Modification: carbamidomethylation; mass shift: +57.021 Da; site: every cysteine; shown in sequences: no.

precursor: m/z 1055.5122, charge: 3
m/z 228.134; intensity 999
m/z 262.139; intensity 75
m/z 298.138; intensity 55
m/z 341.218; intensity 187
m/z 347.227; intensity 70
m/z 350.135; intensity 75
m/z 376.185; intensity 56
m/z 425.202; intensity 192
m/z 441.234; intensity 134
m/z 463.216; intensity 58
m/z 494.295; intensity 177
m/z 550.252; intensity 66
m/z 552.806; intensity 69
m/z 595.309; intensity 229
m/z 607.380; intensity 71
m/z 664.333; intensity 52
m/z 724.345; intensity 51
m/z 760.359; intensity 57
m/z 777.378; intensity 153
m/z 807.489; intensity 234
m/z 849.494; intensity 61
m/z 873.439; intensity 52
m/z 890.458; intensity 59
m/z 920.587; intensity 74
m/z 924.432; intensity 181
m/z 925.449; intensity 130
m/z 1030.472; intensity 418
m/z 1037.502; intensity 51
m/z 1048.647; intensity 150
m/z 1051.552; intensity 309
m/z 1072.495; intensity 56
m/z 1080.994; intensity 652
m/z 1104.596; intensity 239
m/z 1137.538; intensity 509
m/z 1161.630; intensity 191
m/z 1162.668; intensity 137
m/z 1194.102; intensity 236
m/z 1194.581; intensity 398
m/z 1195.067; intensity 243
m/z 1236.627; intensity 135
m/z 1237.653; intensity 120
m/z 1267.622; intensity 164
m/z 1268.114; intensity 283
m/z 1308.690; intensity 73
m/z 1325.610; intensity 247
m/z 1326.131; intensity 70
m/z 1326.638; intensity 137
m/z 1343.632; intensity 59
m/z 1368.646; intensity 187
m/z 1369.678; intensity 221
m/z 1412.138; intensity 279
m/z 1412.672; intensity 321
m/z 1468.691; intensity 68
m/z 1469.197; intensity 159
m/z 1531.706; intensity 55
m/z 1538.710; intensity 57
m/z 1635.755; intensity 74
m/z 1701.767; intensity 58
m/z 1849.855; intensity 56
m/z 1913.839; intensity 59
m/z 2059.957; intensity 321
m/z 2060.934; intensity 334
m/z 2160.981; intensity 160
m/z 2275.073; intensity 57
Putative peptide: INLSSDFLITPDFYWDRENLEGLYDK at M+1
Match confidence: 90%
Mods: none | Molecular formula: C146H211N33O46 | Matched intensity: 53% | From protein: Required for meiotic nuclear division protein 1 homolog (RMND1, Q9NWS8) | Location: 363-388 | Order not fixed by the main ion series: I1-N2, S5-D6, P11-D12, F13-D16, R17-L20, G22-L23, D25-K26
Interpreted peaks: y2 +DK (262.139), y3 +Y (425.202), y5 +GL (595.309), y6 +E (724.345), y10 (1236.627), y14²⁺ (924.432), y16 +PD (2059.957), y16²⁺ (1030.472), y17 +T (2160.981), y17²⁺ (1080.994), y18²⁺ +I (1137.538), y20²⁺ +FL (1267.622), y22²⁺ +SD (1368.646), y24²⁺ +LS (1468.691), b2 +IN (228.134), b3 +L (341.218), b7 (777.378), b8 +L (890.458), b10 +IT (1104.596), y17-NH3²⁺ (1072.495), b7-NH3 (760.359), b8-NH3 (873.439), internal-SDF (350.135), internal-DFL (376.185), internal-SDFL (463.216), y20²⁺ M+1 (1268.114), y24²⁺ M+1 (1469.197)

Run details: organism=Homo sapiens. Recorded for this sample: run type: fraction series; strain: Hep3B; material: cells; health: hepatocellular carcinoma; method: Q Exactive, data-dependent LC-MS/MS; fraction: fraction 12. Fragmented using HCD.